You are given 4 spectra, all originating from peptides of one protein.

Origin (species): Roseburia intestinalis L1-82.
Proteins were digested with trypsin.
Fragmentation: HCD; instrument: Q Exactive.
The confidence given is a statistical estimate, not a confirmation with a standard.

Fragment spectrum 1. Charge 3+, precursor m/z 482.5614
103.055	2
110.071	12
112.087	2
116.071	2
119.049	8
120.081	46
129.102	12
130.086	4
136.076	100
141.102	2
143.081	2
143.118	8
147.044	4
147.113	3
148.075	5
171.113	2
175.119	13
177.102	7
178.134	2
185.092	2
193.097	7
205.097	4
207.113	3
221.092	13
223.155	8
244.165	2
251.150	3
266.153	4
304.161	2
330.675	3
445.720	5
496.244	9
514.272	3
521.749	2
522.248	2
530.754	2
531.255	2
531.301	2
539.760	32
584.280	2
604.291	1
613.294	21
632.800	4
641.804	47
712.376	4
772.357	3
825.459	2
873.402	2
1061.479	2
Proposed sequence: YGFSTTEEARER, confident, 99%
Peaks accounted for: 112.087 -> imm(R-NH3); 120.081 -> imm(F); 136.076 -> imm(Y); 175.119 -> y1; 177.102 -> internal-GF-CO; 193.097 -> a2; 205.097 -> internal-GF; 221.092 -> b2; 266.153 -> y4++; 304.161 -> y2; 330.675 -> y5++; 445.720 -> y7++; 496.244 -> y8++; 514.272 -> y4-NH3; 530.754 -> y9-H2O++; 531.255 -> y9-H2O++ isotope; 531.301 -> y4; 539.760 -> y9++; 604.291 -> y10-H2O++; 613.294 -> y10++; 632.800 -> y11-H2O++; 641.804 -> y11++; 772.357 -> y6-NH3; 873.402 -> y7-NH3; 1061.479 -> y9-NH3

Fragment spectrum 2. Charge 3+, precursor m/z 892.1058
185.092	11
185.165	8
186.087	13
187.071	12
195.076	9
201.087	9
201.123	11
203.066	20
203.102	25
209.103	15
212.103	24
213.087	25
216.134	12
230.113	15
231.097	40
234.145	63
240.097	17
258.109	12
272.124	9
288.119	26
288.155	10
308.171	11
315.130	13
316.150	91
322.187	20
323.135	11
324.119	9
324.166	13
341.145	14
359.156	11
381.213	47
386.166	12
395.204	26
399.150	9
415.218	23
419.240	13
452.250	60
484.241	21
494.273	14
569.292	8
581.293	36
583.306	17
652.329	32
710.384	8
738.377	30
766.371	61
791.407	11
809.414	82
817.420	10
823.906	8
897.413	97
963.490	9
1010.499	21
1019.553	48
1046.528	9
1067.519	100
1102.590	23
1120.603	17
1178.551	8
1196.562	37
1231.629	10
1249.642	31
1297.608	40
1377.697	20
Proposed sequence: SDIVSVHAPLTEQTEGLMNAEAFSK, confident, 99%
Peaks accounted for: 186.087 -> internal-NA; 187.071 -> internal-EG; 201.087 -> internal-AE; 203.066 -> b2; 203.102 -> internal-TE-CO; 209.103 -> internal-HA; 212.103 -> internal-QT-H2O; 213.087 -> internal-TE-H2O; 216.134 -> y2-H2O; 230.113 -> internal-QT; 231.097 -> internal-TE; 234.145 -> y2; 240.097 -> internal-EQ-H2O; 258.109 -> internal-EQ; 272.124 -> internal-AEA; 288.119 -> internal-TEG; 288.155 -> a3; 308.171 -> internal-VHA; 315.130 -> internal-NAE; 316.150 -> b3; 324.166 -> internal-SVH; 341.145 -> internal-TEQ-H2O; 359.156 -> internal-TEQ; 381.213 -> y3; 386.166 -> internal-NAEA; 395.204 -> internal-SVHA; 415.218 -> b4; 419.240 -> internal-HAPL; 452.250 -> y4; 484.241 -> b5-H2O; 569.292 -> internal-PLTEQ; 581.293 -> y5; 583.306 -> b6-H2O; 652.329 -> y6; 710.384 -> a7; 738.377 -> b7; 766.371 -> y7; 791.407 -> b8-H2O; 809.414 -> b8; 823.906 -> b16-H2O++; 897.413 -> y8; 1010.499 -> y9; 1019.553 -> b10; 1067.519 -> y10; 1102.590 -> b11-H2O; 1120.603 -> b11; 1178.551 -> y11-H2O; 1196.562 -> y11; 1231.629 -> b12-H2O; 1249.642 -> b12; 1297.608 -> y12; 1377.697 -> b13

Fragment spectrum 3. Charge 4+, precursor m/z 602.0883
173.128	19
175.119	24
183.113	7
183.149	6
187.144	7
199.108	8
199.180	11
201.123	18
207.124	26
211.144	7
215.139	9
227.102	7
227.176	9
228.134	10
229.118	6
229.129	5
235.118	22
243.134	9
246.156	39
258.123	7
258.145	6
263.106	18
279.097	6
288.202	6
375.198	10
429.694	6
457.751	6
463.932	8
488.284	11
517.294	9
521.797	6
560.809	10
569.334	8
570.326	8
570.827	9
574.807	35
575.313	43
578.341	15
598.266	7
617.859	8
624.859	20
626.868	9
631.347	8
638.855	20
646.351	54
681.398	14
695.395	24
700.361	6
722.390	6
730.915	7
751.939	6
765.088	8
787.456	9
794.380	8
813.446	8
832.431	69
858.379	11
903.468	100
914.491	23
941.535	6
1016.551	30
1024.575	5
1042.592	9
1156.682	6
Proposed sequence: IKDSDRLIITPHIAWASLEAR, probable, 90%; or IKDSDRLITIPHIAWASLEAR, unlikely, 5%
These differ by one swap of neighbours.
Peaks accounted for (first sequence): 173.128 -> internal-SL-CO; 175.119 -> y1; 183.113 -> internal-SL-H2O; 187.144 -> internal-IT-CO; 199.108 -> internal-TP; 199.180 -> internal-LI-CO; 201.123 -> internal-SL; 207.124 -> internal-PH-CO; 215.139 -> internal-IT; 227.176 -> internal-LI; 229.129 -> y2-NH3; 235.118 -> internal-PH; 243.134 -> internal-LE; 246.156 -> y2; 258.123 -> internal-AW; 375.198 -> y3; 463.932 -> b12+++; 488.284 -> y4; 569.334 -> b10-H2O++; 575.313 -> y5; 578.341 -> b10++; 617.859 -> b11-H2O++; 626.868 -> b11++; 646.351 -> y6; 695.395 -> b12++; 751.939 -> b13++; 787.456 -> b14++; 832.431 -> y7; 903.468 -> y8; 941.535 -> b8; 1016.551 -> y9

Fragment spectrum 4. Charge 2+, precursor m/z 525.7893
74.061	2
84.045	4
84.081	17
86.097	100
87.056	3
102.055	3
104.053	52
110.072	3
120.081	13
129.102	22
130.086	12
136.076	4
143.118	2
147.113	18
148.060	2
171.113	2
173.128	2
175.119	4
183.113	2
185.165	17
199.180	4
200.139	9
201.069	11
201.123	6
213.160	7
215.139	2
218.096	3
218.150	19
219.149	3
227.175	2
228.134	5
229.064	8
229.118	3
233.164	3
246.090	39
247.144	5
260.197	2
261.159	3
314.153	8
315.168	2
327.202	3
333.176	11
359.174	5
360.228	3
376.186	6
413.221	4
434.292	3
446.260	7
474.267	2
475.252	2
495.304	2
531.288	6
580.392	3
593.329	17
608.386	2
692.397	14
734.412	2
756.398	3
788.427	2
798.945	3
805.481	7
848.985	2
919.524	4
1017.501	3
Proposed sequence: MNIVFLDAK, confident, 99%
Peaks accounted for: 84.081 -> imm(K-NH3); 86.097 -> imm(L/I); 87.056 -> imm(N); 104.053 -> imm(M); 120.081 -> imm(F); 129.102 -> y1-H2O; 130.086 -> y1-NH3; 147.113 -> y1; 185.165 -> internal-IV-CO; 200.139 -> y2-H2O; 201.123 -> y2-NH3; 213.160 -> internal-IV; 218.096 -> a2; 218.150 -> y2; 219.149 -> internal-VF-CO; 228.134 -> internal-NI; 229.064 -> b2-NH3; 229.118 -> internal-LD; 233.164 -> internal-FL-CO; 246.090 -> b2; 247.144 -> internal-VF; 261.159 -> internal-FL; 315.168 -> y3-H2O; 327.202 -> internal-NIV; 333.176 -> y3; 359.174 -> b3; 360.228 -> internal-IVF; 376.186 -> internal-FLD; 446.260 -> y4; 474.267 -> internal-NIVF; 475.252 -> internal-VFLD; 593.329 -> y5; 692.397 -> y6; 805.481 -> y7; 919.524 -> y8

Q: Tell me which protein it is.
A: 2-hydroxyacid dehydrogenase (RIL182_03863, A0AAQ2UFW5).

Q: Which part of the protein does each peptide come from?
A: MNIVFLDAK (1-9), YGFSTTEEARER (29-40), SDIVSVHAPLTEQTEGLMNAEAFSK (198-222), IKDSDRLIITPHIAWASLEAR (274-294).

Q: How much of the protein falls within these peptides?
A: Sequence coverage: 67/314 residues, 21%.